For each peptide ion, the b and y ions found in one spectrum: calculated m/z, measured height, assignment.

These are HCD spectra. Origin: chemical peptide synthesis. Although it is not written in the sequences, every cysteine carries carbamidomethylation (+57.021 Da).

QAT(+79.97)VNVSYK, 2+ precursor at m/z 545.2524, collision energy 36
147.11; 66 (y1+)
200.10; 10 (b2+)
310.18; 53 (y2+)
355.20; 3 (y6++)
381.12; 4 (b3+)
397.21; 90 (y3+)
496.28; 48 (y4+)
610.32; 100 (y5+)
709.39; 38 (y6+)

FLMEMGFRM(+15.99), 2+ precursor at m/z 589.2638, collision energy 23
166.05; 9 (y1+)
261.16; 61 (b2+)
322.15; 4 (y2+)
392.20; 10 (b3+)
459.19; 34 (y7++)
469.22; 5 (y3+)
515.73; 7 (y8++)
521.24; 15 (b4+)
526.24; 36 (y4+)
652.28; 8 (b5+)
657.28; 35 (y5+)
709.30; 2 (b6+)
786.33; 41 (y6+)
856.37; 1 (b7+)
917.37; 100 (y7+)
1012.47; 5 (b8+)
1030.45; 6 (y8+)

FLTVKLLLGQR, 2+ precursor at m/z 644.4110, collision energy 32
175.12; 43 (y1+)
261.16; 53 (b2+)
303.18; 4 (y2+)
360.20; 30 (y3+)
362.21; 46 (b3+)
414.28; 31 (y7++)
463.81; 5 (y8++)
473.28; 29 (y4+)
514.33; 65 (y9++)
570.88; 23 (y10++)
586.37; 56 (y5+)
589.37; 8 (b5+)
699.45; 100 (y6+)
702.45; 13 (b6+)
827.55; 100 (y7+)
926.61; 34 (y8+)
928.62; 4 (b8+)
1027.66; 57 (y9+)

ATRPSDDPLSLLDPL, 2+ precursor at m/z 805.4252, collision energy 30
132.10; 1 (y1+)
229.15; 100 (y2+)
329.19; 4 (b3+)
344.18; 19 (y3+)
420.70; 3 (b8++)
477.24; 2 (b9++)
520.75; 5 (b10++)
577.30; 6 (b11++)
628.30; 4 (b6+)
691.35; 1 (b13++)
743.33; 22 (b7+)
840.38; 1 (b8+)
953.47; 13 (b9+)
1040.50; 10 (b10+)
1153.58; 11 (b11+)
1266.67; 16 (b12+)
1381.70; 48 (b13+)

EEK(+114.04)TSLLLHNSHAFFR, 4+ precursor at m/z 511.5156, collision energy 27
175.12; 3 (y1+)
259.09; 2 (b2+)
270.65; 2 (y4++)
322.19; 5 (y2+)
339.17; 11 (y8+++)
376.86; 13 (y9+++)
382.70; 2 (y6++)
414.56; 17 (y10+++)
439.72; 10 (y7++)
452.25; 7 (y11+++)
469.26; 19 (y3+)
481.26; 10 (y12+++)
501.23; 4 (b3+)
501.92; 2 (b12+++)
508.25; 100 (y8++)
514.94; 13 (y13+++)
540.29; 24 (y4+)
564.79; 87 (y9++)
595.66; 13 (y14+++)
621.33; 59 (y10++)
623.65; 2 (b15+++)
638.67; 5 (y15+++)
677.35; 5 (y5+)
677.87; 17 (y11++)
721.39; 12 (y12++)
764.38; 8 (y6+)
771.91; 7 (y13++)
802.39; 4 (b6+)
878.43; 19 (y7+)
915.48; 3 (b7+)
1015.49; 4 (y8+)

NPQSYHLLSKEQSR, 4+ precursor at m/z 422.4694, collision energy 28
175.12; 14 (y1+)
262.15; 74 (y2+)
324.18; 3 (y5++)
366.54; 4 (y9+++)
367.69; 11 (y6++)
390.21; 100 (y3+)
424.24; 21 (y7++)
433.22; 2 (b11+++)
449.91; 8 (y11+++)
480.78; 11 (y8++)
492.59; 3 (y12+++)
519.25; 72 (y4+)
524.94; 67 (y13+++)
549.31; 8 (y9++)
630.84; 3 (y10++)
647.35; 7 (y5+)
674.35; 22 (y11++)
734.38; 17 (y6+)
738.38; 11 (y12++)
847.46; 10 (y7+)
960.55; 2 (y8+)

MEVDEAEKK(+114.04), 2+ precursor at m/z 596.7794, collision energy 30
261.09; 100 (b2+)
360.16; 10 (b3+)
389.25; 19 (y2+)
466.74; 5 (y7++)
475.19; 6 (b4+)
518.29; 18 (y3+)
589.33; 26 (y4+)
718.37; 27 (y5+)
833.40; 70 (y6+)
932.47; 82 (y7+)
1061.51; 18 (y8+)

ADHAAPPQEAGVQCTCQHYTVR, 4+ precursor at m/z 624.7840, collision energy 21
175.12; 1 (y1+)
282.13; 9 (b6++)
330.66; 16 (b7++)
394.69; 39 (b8++)
451.53; 5 (y10+++)
459.21; 61 (b9++)
466.20; 19 (b5+)
482.23; 1 (y7++)
484.56; 5 (y11+++)
494.73; 37 (b10++)
503.56; 4 (y12+++)
523.24; 25 (b11++)
527.24; 13 (y13+++)
532.75; 4 (y8++)
563.26; 12 (b6+)
570.26; 5 (y14+++)
572.77; 12 (b12++)
612.77; 17 (y9++)
636.80; 2 (b13++)
645.29; 2 (y16+++)
660.31; 4 (b7+)
676.80; 37 (y10++)
677.64; 9 (y17+++)
701.32; 1 (y18+++)
726.33; 15 (y11++)
754.84; 100 (y12++)
788.37; 8 (b8+)
790.36; 46 (y13++)
854.88; 42 (y14++)
911.39; 3 (b17++)
917.41; 5 (b9+)
918.91; 5 (y15++)
988.45; 3 (b10+)
1045.47; 4 (b11+)